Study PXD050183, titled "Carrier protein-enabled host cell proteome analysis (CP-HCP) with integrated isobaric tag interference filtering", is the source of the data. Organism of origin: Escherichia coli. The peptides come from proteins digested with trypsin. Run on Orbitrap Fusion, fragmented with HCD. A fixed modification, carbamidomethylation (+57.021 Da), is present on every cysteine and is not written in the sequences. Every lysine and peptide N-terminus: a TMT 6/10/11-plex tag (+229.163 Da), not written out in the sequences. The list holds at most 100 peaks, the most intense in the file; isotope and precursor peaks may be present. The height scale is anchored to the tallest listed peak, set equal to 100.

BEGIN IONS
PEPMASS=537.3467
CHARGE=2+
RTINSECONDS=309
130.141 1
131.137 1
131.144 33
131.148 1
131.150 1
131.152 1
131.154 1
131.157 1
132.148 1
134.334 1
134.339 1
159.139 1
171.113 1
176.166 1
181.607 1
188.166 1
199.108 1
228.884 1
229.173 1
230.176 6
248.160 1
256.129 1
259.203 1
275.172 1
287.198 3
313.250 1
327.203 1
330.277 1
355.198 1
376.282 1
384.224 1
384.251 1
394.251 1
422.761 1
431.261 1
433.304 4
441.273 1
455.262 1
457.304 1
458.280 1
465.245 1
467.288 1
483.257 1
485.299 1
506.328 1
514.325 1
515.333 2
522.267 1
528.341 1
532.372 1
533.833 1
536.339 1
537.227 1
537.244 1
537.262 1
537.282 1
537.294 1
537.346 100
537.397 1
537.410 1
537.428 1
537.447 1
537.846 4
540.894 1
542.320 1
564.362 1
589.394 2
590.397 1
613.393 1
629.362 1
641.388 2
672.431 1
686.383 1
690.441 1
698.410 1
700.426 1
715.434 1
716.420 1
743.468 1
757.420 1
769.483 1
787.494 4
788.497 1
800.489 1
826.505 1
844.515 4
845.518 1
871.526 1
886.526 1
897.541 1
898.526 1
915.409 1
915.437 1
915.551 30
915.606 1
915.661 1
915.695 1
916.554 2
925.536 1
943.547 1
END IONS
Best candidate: GPTGVGK
Conf.: very high
Other contenders: n/a
Modified residues: only the fixed ones | Molecular formula: C42[13C]8H86N10[15N]2O13 | Calculated mass: 1072.6646 Da | Share of listed intensity explained: 71% | Backbone bonds with an ion: 6 of 6 | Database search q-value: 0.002 | Observed mass: 1072.679 Da
What each peak is: 537.346 = p++; 131.144 = reporter; 787.494 = y6+; 433.304 = y2+; 287.198 = b1+; 589.394 = y4+; 641.388 = b5+; 613.393 = a5+; 528.341 = p-H2O++; 542.320 = b4+; 376.282 = y1+; 259.203 = a1+; 690.441 = y5+; 485.299 = b3+; 532.372 = y3+; 698.410 = b6+; 130.141 = reporter; 131.148 = reporter; 457.304 = a3+; 131.150 = reporter; 394.251 = y6++; 384.251 = b2+; 788.497 = y6+ 13C; 769.483 = y6-H2O+; 131.137 = reporter; 514.325 = a4+; 672.431 = y5-H2O+; 590.397 = y4+ 13C; 467.288 = b3-H2O+